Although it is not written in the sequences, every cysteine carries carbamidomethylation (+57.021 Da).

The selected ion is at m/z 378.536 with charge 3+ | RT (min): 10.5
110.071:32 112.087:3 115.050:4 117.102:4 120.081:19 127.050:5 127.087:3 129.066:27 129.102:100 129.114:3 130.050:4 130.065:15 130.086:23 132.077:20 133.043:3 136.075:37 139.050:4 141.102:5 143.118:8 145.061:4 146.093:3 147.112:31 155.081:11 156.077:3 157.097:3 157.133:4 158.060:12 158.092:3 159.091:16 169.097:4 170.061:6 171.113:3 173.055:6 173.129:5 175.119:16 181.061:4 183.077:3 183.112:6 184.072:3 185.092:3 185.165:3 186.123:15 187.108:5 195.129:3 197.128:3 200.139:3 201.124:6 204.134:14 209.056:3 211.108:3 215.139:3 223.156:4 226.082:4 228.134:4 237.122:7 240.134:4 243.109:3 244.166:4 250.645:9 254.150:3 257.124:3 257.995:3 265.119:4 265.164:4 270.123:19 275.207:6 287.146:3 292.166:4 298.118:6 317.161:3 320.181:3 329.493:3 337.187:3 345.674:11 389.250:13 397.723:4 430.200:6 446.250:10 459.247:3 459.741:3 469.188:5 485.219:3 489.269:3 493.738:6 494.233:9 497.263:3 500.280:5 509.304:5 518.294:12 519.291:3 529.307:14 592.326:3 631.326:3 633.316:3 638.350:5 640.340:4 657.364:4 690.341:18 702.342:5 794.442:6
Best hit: NQPGVEAYKK 0.99
Molecular formula: C50H80N14O16
Explained intensity: 29%
Bond coverage: 6 of 9
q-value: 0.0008
Observed mass: 1132.586 Da
Specificity: one end was not made by the enzyme
Stretches of unproven order: N1-Q2, G4-V5, A7-Y8
What each peak is:
129.10  y1-H2O
130.09  y1-NH3
136.08  imm Y
147.11  y1
226.08  b2-NH3
243.11  b2
275.21  y2
397.72  y7 2+
446.25  y8 2+
509.30  y4
638.35  y5
794.44  y7

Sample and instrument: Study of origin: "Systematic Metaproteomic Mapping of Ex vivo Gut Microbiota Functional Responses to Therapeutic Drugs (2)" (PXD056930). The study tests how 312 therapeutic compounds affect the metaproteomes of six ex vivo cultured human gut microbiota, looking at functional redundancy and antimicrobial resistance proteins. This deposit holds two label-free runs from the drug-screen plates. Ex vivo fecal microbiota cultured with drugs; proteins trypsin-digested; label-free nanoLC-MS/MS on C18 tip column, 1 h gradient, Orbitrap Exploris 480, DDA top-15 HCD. Conditions of this sample: organism: human gut metagenome; material: feces (ex vivo cultured gut microbiota). Proteins were proteolysed with trypsin. Tandem mass spectra were obtained on Orbitrap Exploris 480 by means of HCD fragmentation.